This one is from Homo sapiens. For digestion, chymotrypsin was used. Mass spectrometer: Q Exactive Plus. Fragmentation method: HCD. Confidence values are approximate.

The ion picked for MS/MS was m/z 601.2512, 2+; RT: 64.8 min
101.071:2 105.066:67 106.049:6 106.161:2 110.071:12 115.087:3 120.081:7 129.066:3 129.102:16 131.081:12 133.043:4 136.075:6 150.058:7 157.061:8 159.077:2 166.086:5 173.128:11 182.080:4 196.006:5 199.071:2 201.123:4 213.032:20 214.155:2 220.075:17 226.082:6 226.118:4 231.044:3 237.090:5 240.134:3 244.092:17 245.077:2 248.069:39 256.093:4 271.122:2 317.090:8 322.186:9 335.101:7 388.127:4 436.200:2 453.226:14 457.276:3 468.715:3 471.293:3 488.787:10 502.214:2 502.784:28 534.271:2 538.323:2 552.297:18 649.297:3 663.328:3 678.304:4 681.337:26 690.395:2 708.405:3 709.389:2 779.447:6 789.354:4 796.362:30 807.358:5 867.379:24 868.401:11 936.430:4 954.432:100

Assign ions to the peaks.
ion	m/z
imm F	120.081
int SA-28	131.081
imm C(cam)	133.043
int SA	159.077
y1	166.086
a2	220.075
int DE	245.077
b2	248.069
b3-18	317.090
y2	322.186
b3	335.101
b4-18	388.127
y3-17	436.200
y3	453.226
y8-18^2	468.715
y4	552.297
y5-18	663.328
y5	681.337
y6	796.362
y8-18	936.430
y8	954.432

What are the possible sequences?
1) SC[Carbamidomethyl]SADEVMRF	0.99

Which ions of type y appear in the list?
y1, y2, y3, y4, y5, y6 and y8.

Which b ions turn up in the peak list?
b2 and b3.

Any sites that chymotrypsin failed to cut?
Missed cleavages: none.

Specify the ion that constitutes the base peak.
The identity of the m/z 954.432 peak is y8: the last 8 residues (SADEVMRF), charge 1+.